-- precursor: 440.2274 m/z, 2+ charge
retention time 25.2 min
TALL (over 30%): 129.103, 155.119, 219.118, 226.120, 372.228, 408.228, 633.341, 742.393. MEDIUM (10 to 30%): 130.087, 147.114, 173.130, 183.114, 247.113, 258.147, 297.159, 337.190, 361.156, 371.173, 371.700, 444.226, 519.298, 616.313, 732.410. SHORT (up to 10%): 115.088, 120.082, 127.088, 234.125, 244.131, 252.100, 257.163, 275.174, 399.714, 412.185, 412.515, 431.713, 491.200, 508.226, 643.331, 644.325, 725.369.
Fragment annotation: [(120.082, "Imm-F"), (129.103, "y1-H2O"), (130.087, "y1-NH3"), (147.114, "y1"), (183.114, "b2-CH4SO"), (219.118, "a2"), (226.120, "int(PQ)"), (247.113, "b2"), (257.163, "y2-H2O"), (258.147, "y2-NH3"), (275.174, "y2"), (297.159, "b3-CH4SO"), (361.156, "b3"), (372.228, "y3"), (408.228, "precursor-CH4SO 2+"), (431.713, "precursor-NH3 2+"), (444.226, "b4-CH4SO"), (491.200, "b4-NH3"), (508.226, "b4"), (519.298, "y4"), (616.313, "y5-NH3"), (633.341, "y5"), (732.410, "y6")]
Top candidate: M[+15.9949]VNFPQK
Est. probability: 99%
PTMs: oxidation on M1 | Molecular formula: C39H62N10O11S | Mass error: +9.3 ppm | Backbone bonds with an ion: 6 of 6 | From protein: Protein YIPF3 (YIPF3, Q9GZM5) | Measured neutral mass: 878.440 Da | Stretches of unproven order: none

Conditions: The sample was prepared from Homo sapiens. Enzyme: trypsin. Which fragmentation method? HCD.